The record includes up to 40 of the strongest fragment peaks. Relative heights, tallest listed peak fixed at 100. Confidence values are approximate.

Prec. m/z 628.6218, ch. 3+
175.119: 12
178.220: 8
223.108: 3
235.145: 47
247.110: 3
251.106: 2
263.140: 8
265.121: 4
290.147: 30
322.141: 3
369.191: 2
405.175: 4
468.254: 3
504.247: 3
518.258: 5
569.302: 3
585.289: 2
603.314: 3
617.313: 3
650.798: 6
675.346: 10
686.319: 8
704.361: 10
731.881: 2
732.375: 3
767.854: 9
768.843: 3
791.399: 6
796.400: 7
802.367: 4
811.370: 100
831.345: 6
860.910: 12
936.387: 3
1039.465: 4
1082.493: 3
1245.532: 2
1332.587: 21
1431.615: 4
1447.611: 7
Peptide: YVSYAMIAGDSSVLDDR with a sodium ion in place of a proton (+21.982 Da) (unlocalised) (90%)
Observed mass: 1882.844 Da
Marked peaks: y15^2 (811.370), a2 (235.145), y2 (290.147), y1 (175.119), y16^2 (860.910), y6 (704.361), y14^2 (767.854), y13^2 (686.319), b2 (263.140), y7 (791.399), y12^2 (650.798), y4 (518.258), y15-18^2 (802.367), y3 (405.175), internal SYA (322.141), internal SY-28 (223.108), internal SY (251.106)

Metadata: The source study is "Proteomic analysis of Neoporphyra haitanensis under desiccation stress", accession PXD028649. Species of origin: Pyropia haitanensis. Recorded for this sample: material: thalli; treatment: hydrated (control). Cleaved with trypsin. Instrument: Orbitrap Fusion Lumos; fragmentation: HCD.